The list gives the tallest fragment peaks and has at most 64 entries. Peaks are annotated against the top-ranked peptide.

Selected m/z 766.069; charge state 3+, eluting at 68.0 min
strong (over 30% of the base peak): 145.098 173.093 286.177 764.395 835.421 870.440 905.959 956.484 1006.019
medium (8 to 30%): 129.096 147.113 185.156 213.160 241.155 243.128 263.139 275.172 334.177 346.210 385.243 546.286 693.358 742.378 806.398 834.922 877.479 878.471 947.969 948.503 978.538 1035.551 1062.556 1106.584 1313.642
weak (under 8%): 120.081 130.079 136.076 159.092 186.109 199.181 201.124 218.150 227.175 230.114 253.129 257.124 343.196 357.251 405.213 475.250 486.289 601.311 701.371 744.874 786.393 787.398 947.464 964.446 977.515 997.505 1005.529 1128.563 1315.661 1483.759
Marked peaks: no assignments
Possible identities: no confident match
Neutral mass: 2295.185 Da

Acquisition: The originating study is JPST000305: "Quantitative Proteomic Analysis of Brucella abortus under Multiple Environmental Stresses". This one is from Brucella abortus. Recorded for this sample: strain: 104-M; material: cells. The protein sample was treated with trypsin for digestion. Instrument = Q Exactive.